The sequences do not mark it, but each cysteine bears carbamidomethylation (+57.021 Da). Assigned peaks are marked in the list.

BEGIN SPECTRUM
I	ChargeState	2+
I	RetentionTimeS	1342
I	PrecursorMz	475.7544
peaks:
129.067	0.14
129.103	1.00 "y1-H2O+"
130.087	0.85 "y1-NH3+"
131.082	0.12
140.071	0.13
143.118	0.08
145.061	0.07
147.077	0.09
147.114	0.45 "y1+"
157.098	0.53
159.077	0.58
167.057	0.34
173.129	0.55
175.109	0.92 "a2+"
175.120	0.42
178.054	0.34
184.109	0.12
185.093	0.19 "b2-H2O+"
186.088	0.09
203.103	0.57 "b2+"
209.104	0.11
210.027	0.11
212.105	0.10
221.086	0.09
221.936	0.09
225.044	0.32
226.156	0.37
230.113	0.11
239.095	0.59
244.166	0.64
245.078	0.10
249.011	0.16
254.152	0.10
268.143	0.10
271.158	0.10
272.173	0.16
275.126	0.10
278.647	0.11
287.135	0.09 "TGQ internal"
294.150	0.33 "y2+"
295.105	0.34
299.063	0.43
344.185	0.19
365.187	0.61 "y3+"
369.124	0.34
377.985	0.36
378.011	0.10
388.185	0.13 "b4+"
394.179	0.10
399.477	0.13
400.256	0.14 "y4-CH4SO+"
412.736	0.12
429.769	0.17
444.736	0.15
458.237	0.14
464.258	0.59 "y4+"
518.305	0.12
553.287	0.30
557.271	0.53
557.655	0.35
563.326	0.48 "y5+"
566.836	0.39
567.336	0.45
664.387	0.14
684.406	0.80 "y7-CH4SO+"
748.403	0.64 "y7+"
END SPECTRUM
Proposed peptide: TTGQVVAM[Oxidation]K (confidence 99%)
Chemical formula: C39H71N11O14S
Bonds covered: 6 of 8
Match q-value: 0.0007
Protein match: Cyclin-dependent kinase 1 (CDK1, P06493)
Position in protein: 25-33
Residues whose order the peaks leave open: G3-Q4

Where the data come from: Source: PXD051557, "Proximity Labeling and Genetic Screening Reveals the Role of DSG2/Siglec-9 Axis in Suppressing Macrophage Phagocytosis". Species of origin: Homo sapiens. The sample: strain: A375 melanoma cell line; material: cells; extract: streptavidin enrichment of biotinylated proteins. The peptides result from digestion with trypsin. Acquired on Q Exactive with HCD.